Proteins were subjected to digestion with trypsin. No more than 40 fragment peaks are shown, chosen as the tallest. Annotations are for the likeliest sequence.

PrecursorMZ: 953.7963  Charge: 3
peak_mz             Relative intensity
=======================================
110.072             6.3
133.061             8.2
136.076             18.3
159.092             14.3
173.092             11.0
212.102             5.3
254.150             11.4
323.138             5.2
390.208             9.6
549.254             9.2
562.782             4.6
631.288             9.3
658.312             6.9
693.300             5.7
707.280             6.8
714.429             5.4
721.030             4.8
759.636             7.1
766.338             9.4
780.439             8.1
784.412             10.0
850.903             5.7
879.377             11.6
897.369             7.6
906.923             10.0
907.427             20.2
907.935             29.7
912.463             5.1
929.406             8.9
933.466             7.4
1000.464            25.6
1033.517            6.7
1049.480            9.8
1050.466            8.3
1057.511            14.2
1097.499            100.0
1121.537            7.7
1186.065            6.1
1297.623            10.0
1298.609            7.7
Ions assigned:
y3 +SQR: 390.208
y6 +FND: 766.338
y7 +Y: 929.406
y8 +A: 1000.464
y9 +P: 1097.499
y9(2+): 549.254
y11 +TV: 1297.623
b2 +TA: 173.092
b6: 693.300
b8 +GE: 879.377
b10 +AV: 1049.480
immonium Y: 136.076
First choice: TAEDYLGEAVTEAVITVPAYFNDSQR
Chance of being right: 90%
PTMs: none; Mass error: +2.1 ppm; Share of listed intensity explained: 48%; Backbone bonds with an ion: 10 of 25; Precursor neutral mass: 2858.367 Da; Order not shown by the fragments: T1-A2, E3-L6, G7-E8, A9-V10, T11-I15, T16-V17, F21-D23, S24-R26